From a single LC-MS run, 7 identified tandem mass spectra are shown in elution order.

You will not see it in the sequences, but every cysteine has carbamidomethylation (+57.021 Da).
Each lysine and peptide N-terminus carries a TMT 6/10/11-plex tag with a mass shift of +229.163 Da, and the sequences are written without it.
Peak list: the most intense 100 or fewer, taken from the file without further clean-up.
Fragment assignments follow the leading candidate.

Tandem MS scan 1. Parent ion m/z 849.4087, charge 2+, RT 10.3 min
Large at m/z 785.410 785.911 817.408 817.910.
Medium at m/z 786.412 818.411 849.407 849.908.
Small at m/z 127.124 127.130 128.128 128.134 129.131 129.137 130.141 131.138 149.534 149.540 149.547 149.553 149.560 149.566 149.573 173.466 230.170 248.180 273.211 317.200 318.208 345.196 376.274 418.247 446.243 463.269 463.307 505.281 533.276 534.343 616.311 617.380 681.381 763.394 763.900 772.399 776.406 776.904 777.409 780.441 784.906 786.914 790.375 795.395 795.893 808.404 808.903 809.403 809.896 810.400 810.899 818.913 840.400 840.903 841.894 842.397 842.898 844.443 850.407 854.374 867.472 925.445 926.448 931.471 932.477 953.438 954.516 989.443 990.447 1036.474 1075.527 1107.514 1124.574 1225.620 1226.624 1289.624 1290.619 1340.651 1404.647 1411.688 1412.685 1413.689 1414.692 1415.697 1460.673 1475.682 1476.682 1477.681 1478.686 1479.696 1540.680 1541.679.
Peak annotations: reporter ion (127.124); reporter ion (127.130); reporter ion (128.128); reporter ion (128.134); reporter ion (129.131); reporter ion (129.137); reporter ion (130.141); reporter ion (131.138); whole tag (230.170); a1+ (317.200); b1+ (345.196); y1+ (376.274); a2+ (418.247); b2+ (446.243); y2+ (463.307); a3+ (505.281); b3+ (533.276); y3+ (534.343); b4-CH4SO+ (616.311); y4-CH4SO+ (617.380); y4+ (681.381); y5-CH4SO+ (780.441); b6-CH4SO+ (790.375); precursor-CH4SO++ (817.408); precursor-CH4SO++ M+1 (817.910); precursor-CH4SO++ M+2 (818.411); precursor-CH4SO++ M+3 (818.913); precursor-H2O++ (840.400); precursor-H2O++ M+1 (840.903); y5+ (844.443); precursor++ (849.407); precursor++ M+1 (849.908); precursor++ M+2 (850.407); b6+ (854.374); y6-CH4SO+ (867.472); y6+ (931.471); y6+ M+1 (932.477); b7-CH4SO+ (953.438); y10-CH4SO+ (1289.624); y10-CH4SO+ M+1 (1290.619)
Interpretation: DTSM[Oxidation]SSYM[Oxidation]ASK - probable, 90%
Observed mass: 1696.803 Da

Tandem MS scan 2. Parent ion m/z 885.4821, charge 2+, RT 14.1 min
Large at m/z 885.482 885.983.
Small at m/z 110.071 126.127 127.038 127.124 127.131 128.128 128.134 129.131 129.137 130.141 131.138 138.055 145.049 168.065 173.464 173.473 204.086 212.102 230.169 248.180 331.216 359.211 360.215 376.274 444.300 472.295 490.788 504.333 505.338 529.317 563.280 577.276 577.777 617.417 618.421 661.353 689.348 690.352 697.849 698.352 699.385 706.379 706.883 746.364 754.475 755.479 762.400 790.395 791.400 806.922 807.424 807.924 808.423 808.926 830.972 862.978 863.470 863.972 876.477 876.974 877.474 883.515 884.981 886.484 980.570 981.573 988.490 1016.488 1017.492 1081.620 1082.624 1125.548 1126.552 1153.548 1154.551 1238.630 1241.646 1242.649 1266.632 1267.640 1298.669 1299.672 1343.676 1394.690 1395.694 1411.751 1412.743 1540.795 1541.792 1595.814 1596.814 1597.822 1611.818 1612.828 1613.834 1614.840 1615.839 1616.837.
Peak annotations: imm. H (110.071); reporter ion (126.127); reporter ion (127.124); reporter ion (127.131); reporter ion (128.128); reporter ion (128.134); reporter ion (129.131); reporter ion (129.137); reporter ion (130.141); reporter ion (131.138); whole tag (230.169); a1+ (331.216); b1+ (359.211); b1+ M+1 (360.215); y1+ (376.274); a2+ (444.300); b2+ (472.295); y6++ (490.788); y2+ (504.333); y2+ M+1 (505.338); b3+ (529.317); b8++ (577.276); b8++ M+1 (577.777); y3+ (617.417); y3+ M+1 (618.421); a4+ (661.353); b4+ (689.348); b4+ M+1 (690.352); b10++ (697.849); b10++ M+1 (698.352); y10++ (706.379); y10++ M+1 (706.883); y4+ (754.475); y4+ M+1 (755.479); a5+ (762.400); b5+ (790.395); b5+ M+1 (791.400); precursor-H2O++ (876.477); precursor-NH3++ (876.974); precursor-NH3++ M+1 (877.474); y5+ (883.515); precursor++ (885.482); precursor++ M+1 (885.983); precursor++ M+2 (886.484); y6+ (980.570); y6+ M+1 (981.573); a7+ (988.490); b7+ (1016.488); b7+ M+1 (1017.492); y7+ (1081.620); y7+ M+1 (1082.624); a8+ (1125.548); a8+ M+1 (1126.552); b8+ (1153.548); b8+ M+1 (1154.551); a9+ (1238.630); y8+ (1241.646); y8+ M+1 (1242.649); b9+ (1266.632); b9+ M+1 (1267.640); y9+ (1298.669); y9+ M+1 (1299.672); b10+ (1394.690); b10+ M+1 (1395.694); y10+ (1411.751); y10+ M+1 (1412.743)
Interpretation: EIGCTPEHLQK - secure, 99%
Observed mass: 1768.950 Da

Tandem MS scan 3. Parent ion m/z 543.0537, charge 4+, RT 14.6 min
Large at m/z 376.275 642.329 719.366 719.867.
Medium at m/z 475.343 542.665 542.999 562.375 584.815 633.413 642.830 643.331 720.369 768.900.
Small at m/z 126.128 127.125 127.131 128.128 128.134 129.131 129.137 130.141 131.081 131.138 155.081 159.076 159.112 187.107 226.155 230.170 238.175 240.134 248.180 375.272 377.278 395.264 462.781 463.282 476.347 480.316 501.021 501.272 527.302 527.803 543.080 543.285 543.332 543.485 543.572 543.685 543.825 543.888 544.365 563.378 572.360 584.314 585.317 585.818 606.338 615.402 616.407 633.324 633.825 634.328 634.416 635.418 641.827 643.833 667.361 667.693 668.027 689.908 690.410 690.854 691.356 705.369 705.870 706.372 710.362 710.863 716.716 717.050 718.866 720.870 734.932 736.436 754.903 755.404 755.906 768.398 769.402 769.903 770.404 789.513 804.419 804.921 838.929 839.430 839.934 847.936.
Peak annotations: reporter ion (126.128); reporter ion (127.125); reporter ion (127.131); reporter ion (128.128); reporter ion (128.134); reporter ion (129.131); reporter ion (129.137); reporter ion (130.141); internal-AS-CO (131.081); reporter ion (131.138); internal-PG (155.081); internal-AS (159.076); internal-SV-CO (159.112); internal-SV (187.107); whole tag (230.170); y2++ (238.175); y1+ (376.275); y1+ M+1 (377.278); b4++ (462.781); b4++ M+1 (463.282); y2+ (475.343); y2+ M+1 (476.347); b5++ (527.302); b5++ M+1 (527.803); y3-H2O+ (544.365); y3+ (562.375); y3+ M+1 (563.378); b6++ (584.815); b6++ M+1 (585.317); b6++ M+2 (585.818); y4-H2O+ (615.402); y4-H2O+ M+1 (616.407); b7-H2O++ (633.324); y4+ (633.413); b7-H2O++ M+1 (633.825); b7-H2O++ M+2 (634.328); y4+ M+1 (634.416); y4+ M+2 (635.418); b7++ (642.329); b7++ M+1 (642.830); b7++ M+2 (643.331); b7++ M+3 (643.833); b8++ (690.854); b8++ M+1 (691.356); b9-H2O++ (710.362); b9-H2O++ M+1 (710.863); b9++ (719.366); b9++ M+1 (719.867); b9++ M+2 (720.369); b9++ M+3 (720.870); b10++ (768.900); b10++ M+1 (769.402); b10++ M+2 (769.903); b10++ M+3 (770.404); b11++ (804.419); b11++ M+1 (804.921); b12-H2O++ (838.929); b12-H2O++ M+1 (839.430); b12-H2O++ M+2 (839.934); b12++ (847.936)
Interpretation: SYSKEDDPGVASVK - secure, 99%
Observed mass: 2168.186 Da

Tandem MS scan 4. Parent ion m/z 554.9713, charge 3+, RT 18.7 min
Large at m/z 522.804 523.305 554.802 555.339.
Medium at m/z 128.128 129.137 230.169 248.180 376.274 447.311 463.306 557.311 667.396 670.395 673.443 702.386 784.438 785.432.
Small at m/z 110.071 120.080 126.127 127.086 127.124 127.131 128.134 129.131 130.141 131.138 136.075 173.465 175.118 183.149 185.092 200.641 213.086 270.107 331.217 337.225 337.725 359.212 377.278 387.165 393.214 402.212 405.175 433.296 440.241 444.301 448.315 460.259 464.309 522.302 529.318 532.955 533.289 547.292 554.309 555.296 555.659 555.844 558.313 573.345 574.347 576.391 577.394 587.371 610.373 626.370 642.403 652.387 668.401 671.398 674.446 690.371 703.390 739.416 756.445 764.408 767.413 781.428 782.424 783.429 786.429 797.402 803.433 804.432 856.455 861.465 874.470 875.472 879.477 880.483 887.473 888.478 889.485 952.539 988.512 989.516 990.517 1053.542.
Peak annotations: reporter ion (126.127); reporter ion (127.124); reporter ion (127.131); reporter ion (128.128); reporter ion (128.134); reporter ion (129.131); reporter ion (129.137); reporter ion (130.141); reporter ion (131.138); imm. Y (136.075); whole tag (230.169); internal-PDG (270.107); b1+ (331.217); y1+ (376.274); y1+ M+1 (377.278); y6++ (440.241); y2+ (447.311); y2+ M+1 (448.315); a3+ (529.318); b3+ (557.311); b3+ M+1 (558.313); y3+ (610.373); a4+ (642.403); b4-H2O+ (652.387); y4+ (667.396); y4+ M+1 (668.401); b4+ (670.395); b4+ M+1 (671.398); a5+ (756.445); y5-H2O+ (764.408); b5-NH3+ (767.413); y5+ (782.424); y5+ M+1 (783.429); b5+ (784.438); y6-H2O+ (861.465); y6+ (879.477); y6+ M+1 (880.483); b8+ (1053.542)
Interpretation: TPELNPDGYAK - secure, 99%
Observed mass: 1661.892 Da
Likely also present: ETLETANPISK (3+, m/z 554.32): b2+ (460.259); y2+ (463.306); b3+ (573.345); y3+ (576.391); y4+ (673.443); b4+ (702.386); b5+ (803.433); b6+ (874.470); b7+ (988.512)

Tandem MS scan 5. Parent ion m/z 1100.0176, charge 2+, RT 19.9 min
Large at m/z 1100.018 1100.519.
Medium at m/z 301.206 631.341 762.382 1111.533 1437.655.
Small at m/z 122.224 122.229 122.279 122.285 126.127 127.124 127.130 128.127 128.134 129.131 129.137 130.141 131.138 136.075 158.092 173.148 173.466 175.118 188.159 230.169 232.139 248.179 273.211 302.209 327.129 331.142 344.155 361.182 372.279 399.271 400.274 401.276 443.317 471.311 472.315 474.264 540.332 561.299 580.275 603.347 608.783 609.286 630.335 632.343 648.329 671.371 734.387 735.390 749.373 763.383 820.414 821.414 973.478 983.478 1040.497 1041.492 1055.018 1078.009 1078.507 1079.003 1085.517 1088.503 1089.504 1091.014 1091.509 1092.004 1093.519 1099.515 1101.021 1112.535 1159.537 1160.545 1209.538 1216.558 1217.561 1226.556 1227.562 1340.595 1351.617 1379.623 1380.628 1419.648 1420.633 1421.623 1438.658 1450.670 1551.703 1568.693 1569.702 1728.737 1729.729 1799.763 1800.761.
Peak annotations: reporter ion (126.127); reporter ion (127.124); reporter ion (127.130); reporter ion (128.127); reporter ion (128.134); reporter ion (129.131); reporter ion (129.137); reporter ion (130.141); reporter ion (131.138); imm. Y (136.075); y1-NH3+ (158.092); y1+ (175.118); whole tag (230.169); y2+ (232.139); a1+ (273.211); b1+ (301.206); b1+ M+1 (302.209); internal-PND (327.129); internal-VAC (331.142); y3-NH3+ (344.155); y3+ (361.182); a2+ (372.279); b2+ (400.274); b2+ M+1 (401.276); a3+ (443.317); b3+ (471.311); b3+ M+1 (472.315); y4+ (474.264); y5+ (561.299); a4+ (603.347); b4+ (631.341); b4+ M+1 (632.343); y6+ (648.329); a5+ (734.387); a5+ M+1 (735.390); y7+ (749.373); b5+ (762.382); b5+ M+1 (763.383); y8+ (820.414); y8+ M+1 (821.414); b7+ (973.478); y9+ (983.478); y10+ (1040.497); y10+ M+1 (1041.492); b8+ (1088.503); b8+ M+1 (1089.504); precursor-H2O++ (1091.014); precursor-NH3++ (1091.509); precursor-NH3++ M+1 (1092.004); y11-H2O+ (1093.519); precursor++ (1100.018); precursor++ M+1 (1100.519); precursor++ M+2 (1101.021); y11+ (1111.533); y11+ M+1 (1112.535); b9+ (1159.537); b9+ M+1 (1160.545); y12-NH3+ (1209.538); b10+ (1216.558); b10+ M+1 (1217.561); y12+ (1226.556); y12+ M+1 (1227.562); y13+ (1340.595); b11+ (1379.623); b11+ M+1 (1380.628); y14-H2O+ (1419.648); y14-NH3+ (1420.633); y14+ (1437.655); y14+ M+1 (1438.658); b12+ (1450.670); b13+ (1551.703); y15+ (1568.693); y15+ M+1 (1569.702); y16+ (1728.737); y16+ M+1 (1729.729); y17+ (1799.763); y17+ M+1 (1800.761)
Interpretation: AVACMPNDAGYATSSIEGR - secure, 99%
Observed mass: 2198.021 Da

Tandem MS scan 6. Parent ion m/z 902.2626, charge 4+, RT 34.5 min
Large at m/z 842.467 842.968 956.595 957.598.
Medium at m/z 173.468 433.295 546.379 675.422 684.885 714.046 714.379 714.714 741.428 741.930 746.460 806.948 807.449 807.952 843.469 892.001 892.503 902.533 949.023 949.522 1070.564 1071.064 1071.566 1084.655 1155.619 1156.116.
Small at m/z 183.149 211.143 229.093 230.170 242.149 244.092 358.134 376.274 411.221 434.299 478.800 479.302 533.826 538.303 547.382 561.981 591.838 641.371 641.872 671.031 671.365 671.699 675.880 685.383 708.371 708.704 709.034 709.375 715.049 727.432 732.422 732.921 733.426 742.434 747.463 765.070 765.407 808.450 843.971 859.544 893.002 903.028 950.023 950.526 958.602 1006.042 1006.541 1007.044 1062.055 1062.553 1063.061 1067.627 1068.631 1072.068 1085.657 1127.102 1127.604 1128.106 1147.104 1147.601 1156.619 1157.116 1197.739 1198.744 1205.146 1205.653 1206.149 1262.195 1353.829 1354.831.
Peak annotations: internal-PI-CO (183.149); internal-PI (211.143); internal-NN (229.093); whole tag (230.170); internal-IQ (242.149); internal-NE (244.092); internal-NNE (358.134); y1+ (376.274); internal-PIAE (411.221); y2+ (433.295); y2+ M+1 (434.299); y7++ (478.800); y7++ M+1 (479.302); y8-H2O++ (533.826); y3+ (546.379); y3+ M+1 (547.382); b9++ (591.838); b10++ (641.371); b10++ M+1 (641.872); y4+ (675.422); b11-H2O++ (675.880); b11++ (684.885); b11++ M+1 (685.383); b12-H2O++ (732.422); b12-H2O++ M+1 (732.921); b12-H2O++ M+2 (733.426); b12++ (741.428); b12++ M+1 (741.930); b12++ M+2 (742.434); y5+ (746.460); y5+ M+1 (747.463); b13++ (806.948); b13++ M+1 (807.449); b13++ M+2 (807.952); b13++ M+3 (808.450); b14++ (842.467); b14++ M+1 (842.968); b14++ M+2 (843.469); b14++ M+3 (843.971); y6+ (859.544); b15++ (892.001); b15++ M+1 (892.503); b15++ M+2 (893.002); b16++ (949.023); b16++ M+1 (949.522); b16++ M+2 (950.023); b16++ M+3 (950.526); y7+ (956.595); y7+ M+1 (957.598); y7+ M+2 (958.602); b17++ (1006.042); b17++ M+1 (1006.541); b17++ M+2 (1007.044); b18-NH3++ (1062.055); b18-NH3++ M+1 (1062.553); b18-NH3++ M+2 (1063.061); y8-NH3+ (1067.627); y8-NH3+ M+1 (1068.631); b18++ (1070.564); b18++ M+1 (1071.064); b18++ M+2 (1071.566); b18++ M+3 (1072.068); y8+ (1084.655); y8+ M+1 (1085.657); b19++ (1127.102); b19++ M+1 (1127.604); b19++ M+2 (1128.106); b20-NH3++ (1147.104); b20-NH3++ M+1 (1147.601); b20++ (1155.619); b20++ M+1 (1156.116); b20++ M+2 (1156.619); b20++ M+3 (1157.116); y9+ (1197.739); y9+ M+1 (1198.744); b21++ (1205.146); b21++ M+1 (1205.653); b21++ M+2 (1206.149); y11+ (1353.829); y11+ M+1 (1354.831)
Interpretation: DAIRPDTALVSIMAVNNEIGVIQPIAEIGK - secure, 99%
Observed mass: 3605.021 Da

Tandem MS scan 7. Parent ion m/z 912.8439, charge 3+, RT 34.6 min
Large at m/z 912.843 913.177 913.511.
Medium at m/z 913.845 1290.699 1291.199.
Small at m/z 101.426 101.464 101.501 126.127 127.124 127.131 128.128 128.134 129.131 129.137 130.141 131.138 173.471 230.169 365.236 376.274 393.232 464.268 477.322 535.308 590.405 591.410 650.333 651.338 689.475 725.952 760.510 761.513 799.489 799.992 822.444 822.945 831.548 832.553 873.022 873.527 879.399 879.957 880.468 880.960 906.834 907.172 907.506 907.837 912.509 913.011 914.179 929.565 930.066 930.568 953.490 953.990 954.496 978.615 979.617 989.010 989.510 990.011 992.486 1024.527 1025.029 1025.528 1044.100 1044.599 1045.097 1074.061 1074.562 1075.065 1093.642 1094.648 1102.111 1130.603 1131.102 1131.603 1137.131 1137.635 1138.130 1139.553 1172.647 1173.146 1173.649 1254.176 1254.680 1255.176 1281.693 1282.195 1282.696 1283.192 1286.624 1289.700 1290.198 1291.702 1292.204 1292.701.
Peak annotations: reporter ion (126.127); reporter ion (127.124); reporter ion (127.131); reporter ion (128.128); reporter ion (128.134); reporter ion (129.131); reporter ion (129.137); reporter ion (130.141); reporter ion (131.138); whole tag (230.169); a1+ (365.236); y1+ (376.274); b1+ (393.232); b2+ (464.268); y2+ (477.322); b3+ (535.308); y3+ (590.405); y3+ M+1 (591.410); b4+ (650.333); b4+ M+1 (651.338); y4+ (689.475); y9++ (725.952); y5+ (760.510); y5+ M+1 (761.513); y10++ (799.489); y10++ M+1 (799.992); b10++ (822.444); b10++ M+1 (822.945); y6+ (831.548); y6+ M+1 (832.553); y11++ (873.022); y11++ M+1 (873.527); b6+ (879.399); b11++ (879.957); precursor-H2O+++ (906.834); precursor-NH3+++ (907.172); precursor-NH3+++ M+1 (907.506); precursor-NH3+++ M+2 (907.837); precursor+++ (912.843); precursor+++ M+1 (913.177); precursor+++ M+2 (913.511); precursor+++ M+3 (913.845); y12++ (929.565); y12++ M+1 (930.066); y12++ M+2 (930.568); b12++ (953.490); b12++ M+1 (953.990); b12++ M+2 (954.496); y7+ (978.615); y7+ M+1 (979.617); b13++ (989.010); b13++ M+1 (989.510); b13++ M+2 (990.011); b7+ (992.486); b14++ (1024.527); b14++ M+1 (1025.029); b14++ M+2 (1025.528); y14++ (1044.100); y14++ M+1 (1044.599); y14++ M+2 (1045.097); b15++ (1074.061); b15++ M+1 (1074.562); b15++ M+2 (1075.065); y8+ (1093.642); y8+ M+1 (1094.648); b16++ (1130.603); b16++ M+1 (1131.102); b16++ M+2 (1131.603); y16++ (1137.131); y16++ M+1 (1137.635); y16++ M+2 (1138.130); b8+ (1139.553); y17++ (1172.647); y17++ M+1 (1173.146); y17++ M+2 (1173.649); b9+ (1286.624)
Interpretation: YAADNDLFFKDFAAVITK - secure, 99%
Observed mass: 2735.510 Da

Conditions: This sample is of Thermochaetoides thermophila origin. Conditions of this sample: strain: CGMCC 3.17990; material: mycelium; medium: CCM medium; time: 3 days growth; temperature: 30, 50 and 55 °C mixed in one TMT set; fraction: 14. Protein digestion was performed with trypsin. Which instrument and fragmentation? Q Exactive Plus and HCD.